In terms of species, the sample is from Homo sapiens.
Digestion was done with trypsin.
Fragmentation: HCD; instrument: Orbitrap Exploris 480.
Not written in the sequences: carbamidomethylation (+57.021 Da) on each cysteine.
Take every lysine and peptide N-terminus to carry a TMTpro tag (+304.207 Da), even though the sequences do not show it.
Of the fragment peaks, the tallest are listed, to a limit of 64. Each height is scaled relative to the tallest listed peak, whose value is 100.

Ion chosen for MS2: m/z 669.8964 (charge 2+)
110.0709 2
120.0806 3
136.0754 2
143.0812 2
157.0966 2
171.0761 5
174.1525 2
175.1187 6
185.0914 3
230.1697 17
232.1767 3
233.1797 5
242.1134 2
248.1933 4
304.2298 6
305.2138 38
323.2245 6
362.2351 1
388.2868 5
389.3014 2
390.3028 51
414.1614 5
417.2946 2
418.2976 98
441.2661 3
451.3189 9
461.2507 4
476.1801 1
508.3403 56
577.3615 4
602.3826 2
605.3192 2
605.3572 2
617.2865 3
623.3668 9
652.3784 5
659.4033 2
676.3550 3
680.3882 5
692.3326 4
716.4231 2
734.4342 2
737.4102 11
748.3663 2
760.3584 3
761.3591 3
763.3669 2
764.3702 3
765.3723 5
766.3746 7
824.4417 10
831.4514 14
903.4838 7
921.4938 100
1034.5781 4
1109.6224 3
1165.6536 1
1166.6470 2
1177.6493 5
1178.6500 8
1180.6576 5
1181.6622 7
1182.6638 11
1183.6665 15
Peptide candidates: {"IPSGGDGK": "99%"}
Modified residues: only the fixed ones
Error: -1.3 ppm
Intensity explained: 70%
Bonds covered: 7 of 7
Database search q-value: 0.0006
Protein: Integrin alpha-1 (ITGA1, P56199)
Residues: 621-628
Protein's organism: Homo sapiens
Observed mass: 1337.778 Da
Peak annotations: 451.3189: y1 +K, 508.3403: y2 +G, 623.3668: y3 +D, 680.3882: y4 +G, 737.4102: y5 +G, 824.4417: y6 +S, 921.4938: y7 +P, 461.2507: y7(2+), 418.2976: b1 +I, 602.3826: b3 +PS, 659.4033: b4 +G, 716.4231: b5 +G, 831.4514: b6 +D, 605.3572: y3-18, 903.4838: y7-18, 390.3028: a1, 157.0966: int PS-28, 185.0914: int PS, 242.1134: int PSG, 414.1614: int PSGGD, 305.2138: tag ion